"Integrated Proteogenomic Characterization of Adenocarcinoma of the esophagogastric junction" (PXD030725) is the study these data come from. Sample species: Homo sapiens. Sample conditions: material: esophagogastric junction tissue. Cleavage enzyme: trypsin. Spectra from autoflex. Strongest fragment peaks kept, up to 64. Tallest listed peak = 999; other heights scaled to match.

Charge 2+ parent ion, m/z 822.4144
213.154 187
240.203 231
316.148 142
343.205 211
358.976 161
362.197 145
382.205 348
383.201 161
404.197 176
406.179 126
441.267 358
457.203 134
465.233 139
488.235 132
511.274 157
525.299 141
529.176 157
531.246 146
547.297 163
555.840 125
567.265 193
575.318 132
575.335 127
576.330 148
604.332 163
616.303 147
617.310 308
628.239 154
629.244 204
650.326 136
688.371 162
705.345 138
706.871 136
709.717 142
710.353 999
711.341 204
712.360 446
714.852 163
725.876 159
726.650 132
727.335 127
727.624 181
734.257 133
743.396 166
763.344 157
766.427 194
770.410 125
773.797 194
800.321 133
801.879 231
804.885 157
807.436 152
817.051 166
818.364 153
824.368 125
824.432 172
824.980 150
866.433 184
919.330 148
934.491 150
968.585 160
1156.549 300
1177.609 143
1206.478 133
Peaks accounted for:
y3: 457.203
y6: 710.353
b4: 441.267
b5: 604.332
b8: 934.491
Call: VLEVYTTQPGVQFY
Confidence: 55%